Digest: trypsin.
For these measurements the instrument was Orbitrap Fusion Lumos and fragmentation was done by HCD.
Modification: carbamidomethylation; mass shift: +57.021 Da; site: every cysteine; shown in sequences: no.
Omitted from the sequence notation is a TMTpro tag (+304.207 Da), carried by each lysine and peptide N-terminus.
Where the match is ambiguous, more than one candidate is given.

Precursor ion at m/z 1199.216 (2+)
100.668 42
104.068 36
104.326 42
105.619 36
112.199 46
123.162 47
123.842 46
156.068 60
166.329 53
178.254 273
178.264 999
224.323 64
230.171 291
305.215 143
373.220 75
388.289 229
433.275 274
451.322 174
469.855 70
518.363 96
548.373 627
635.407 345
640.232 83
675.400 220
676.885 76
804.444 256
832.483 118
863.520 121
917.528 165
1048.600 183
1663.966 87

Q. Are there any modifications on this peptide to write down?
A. No, nothing to report.

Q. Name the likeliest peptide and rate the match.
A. QIEELKGQEVSPK
Probability correct: 99%

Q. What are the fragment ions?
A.
305.215 whole tag
433.275 b(1)
451.322 y(1)
518.363 a(2)
548.373 y(2)
635.407 y(3)
675.400 b(3)
804.444 b(4)
832.483 b(9)++
863.520 y(5)
917.528 b(5)
1048.600 y(7)
1663.966 b(9)

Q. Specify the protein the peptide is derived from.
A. Ubiquitin carboxyl-terminal hydrolase isozyme L1 (Uchl1, Q9R0P9), residues 66 to 78.

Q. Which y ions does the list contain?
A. y1, y2, y3, y5 and y7.

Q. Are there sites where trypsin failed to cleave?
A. The enzyme failed to cut after K6, giving a count of 1.